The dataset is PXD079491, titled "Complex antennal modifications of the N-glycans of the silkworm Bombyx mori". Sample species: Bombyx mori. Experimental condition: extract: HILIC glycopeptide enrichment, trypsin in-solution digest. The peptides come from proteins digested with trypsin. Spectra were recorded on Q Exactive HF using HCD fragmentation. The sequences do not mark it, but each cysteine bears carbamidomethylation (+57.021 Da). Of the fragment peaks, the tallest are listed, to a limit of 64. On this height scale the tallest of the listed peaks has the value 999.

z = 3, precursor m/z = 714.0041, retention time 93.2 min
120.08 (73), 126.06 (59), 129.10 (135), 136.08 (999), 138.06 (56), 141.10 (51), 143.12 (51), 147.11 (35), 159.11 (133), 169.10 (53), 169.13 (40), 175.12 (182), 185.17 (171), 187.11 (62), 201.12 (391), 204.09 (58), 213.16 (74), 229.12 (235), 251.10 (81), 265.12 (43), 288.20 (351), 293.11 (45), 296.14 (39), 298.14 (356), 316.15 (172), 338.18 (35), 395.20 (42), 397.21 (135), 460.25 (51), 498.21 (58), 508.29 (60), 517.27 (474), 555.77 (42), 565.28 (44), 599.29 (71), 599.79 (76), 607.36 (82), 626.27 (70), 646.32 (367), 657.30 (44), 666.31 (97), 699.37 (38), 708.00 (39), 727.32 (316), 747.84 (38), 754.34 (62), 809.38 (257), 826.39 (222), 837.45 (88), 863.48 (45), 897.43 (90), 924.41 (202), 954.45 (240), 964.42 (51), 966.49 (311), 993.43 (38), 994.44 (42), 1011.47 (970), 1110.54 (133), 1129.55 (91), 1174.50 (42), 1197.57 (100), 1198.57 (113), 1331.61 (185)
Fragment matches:
imm. Y 136.08
y5 517.27
internal VT 201.12
y6 646.32
y2 288.20
b9 966.49
y7 809.38
y8 924.41
b12 1331.61
y1 175.12
a2 185.17
b11-H2O 1198.57
b12^2 666.31
b10 1129.55
b8 837.45
b6 607.36
internal YS 251.10
b11-H2O^2 599.79
b2 213.16
b5 508.29
y4 460.25
y17^2 964.42
internal EY 293.11
b10^2 565.28
b12-H2O^2 657.30
internal EY-CO 265.12
internal VTGH 395.20
y9-H2O M+1 994.44
y10 1174.50
precursor-H2O^3 708.00
internal TGH 296.14
b13^2 747.84
y9-H2O 993.43
Best match: LVTGHVTEEYSDYEGGDLR
Certainty: 99%
Molecular formula: C92H138N24O35 | Calculated monoisotopic mass: 2138.9756 Da | Precursor mass error: +6.9 ppm | Bonds covered: 13 of 18 | Source protein: Sulfatase N-terminal domain-containing protein (A0A8R2LXW0) | Protein positions: 394-412 | Taxon: Bombyx mori | Precursor neutral mass: 2138.990 Da
Probably co-isolated: DLSVGGAVTQCYR/2 at m/z 713.35, with b2 229.12, b3 316.15, y2 338.18, y3 498.21, y4 626.27, b8 699.37, y5 727.32, y6 826.39, y7 897.43, y8 954.45, y9 1011.47, y10 1110.54, y11 1197.57